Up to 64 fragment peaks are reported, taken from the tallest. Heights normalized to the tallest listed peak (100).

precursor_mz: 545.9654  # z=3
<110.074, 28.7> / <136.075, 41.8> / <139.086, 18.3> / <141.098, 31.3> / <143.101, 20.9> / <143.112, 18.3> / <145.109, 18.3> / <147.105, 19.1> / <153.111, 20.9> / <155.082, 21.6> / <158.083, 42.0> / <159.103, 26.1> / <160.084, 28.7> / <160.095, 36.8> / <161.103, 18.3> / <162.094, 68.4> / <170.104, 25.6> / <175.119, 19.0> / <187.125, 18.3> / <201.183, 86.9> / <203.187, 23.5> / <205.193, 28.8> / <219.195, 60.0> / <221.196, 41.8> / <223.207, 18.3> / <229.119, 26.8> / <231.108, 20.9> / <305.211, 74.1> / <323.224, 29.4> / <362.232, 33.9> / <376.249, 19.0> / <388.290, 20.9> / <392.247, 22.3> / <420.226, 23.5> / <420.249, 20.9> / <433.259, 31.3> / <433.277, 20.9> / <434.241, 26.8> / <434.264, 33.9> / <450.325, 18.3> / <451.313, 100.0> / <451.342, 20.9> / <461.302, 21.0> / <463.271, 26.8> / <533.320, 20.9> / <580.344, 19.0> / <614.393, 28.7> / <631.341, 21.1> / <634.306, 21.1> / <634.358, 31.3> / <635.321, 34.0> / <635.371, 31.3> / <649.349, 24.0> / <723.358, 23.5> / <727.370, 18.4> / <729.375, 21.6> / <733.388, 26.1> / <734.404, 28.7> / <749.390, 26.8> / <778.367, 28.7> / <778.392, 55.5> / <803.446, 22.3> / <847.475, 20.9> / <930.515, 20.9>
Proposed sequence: (itraq8)-QESELMYK(itraq8)
Estimated confidence: fairly high
PTMs: an iTRAQ 8-plex tag on the N-terminus and an iTRAQ 8-plex tag on K8; Molecular formula: C58[13C]14H118N16[15N]2O22S; Precursor mass error: -3.4 ppm; Backbone bonds with an ion: 5 of 7; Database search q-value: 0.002; Protein: MICAL like 2 (MICALL2, A0ABI7WA07); Neutral mass: 1634.874 Da; Order taken from the database: E2-S3, L5-M6
Ions assigned:
  451.313 y1
  614.393 y2
  433.277 b1
  649.349 b3
  778.392 b4
  631.341 b3-H2O
  136.075 imm Y

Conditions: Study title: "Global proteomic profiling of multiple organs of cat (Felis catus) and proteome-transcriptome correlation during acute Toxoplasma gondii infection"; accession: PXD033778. This one is from Felis catus. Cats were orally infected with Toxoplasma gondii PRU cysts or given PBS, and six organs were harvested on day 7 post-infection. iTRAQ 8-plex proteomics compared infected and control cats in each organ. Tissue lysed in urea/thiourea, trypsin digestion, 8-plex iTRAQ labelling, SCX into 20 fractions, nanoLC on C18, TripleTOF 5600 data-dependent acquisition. Sample conditions: time: 7 days post-infection. Enzyme: trypsin. The data come from TripleTOF 5600.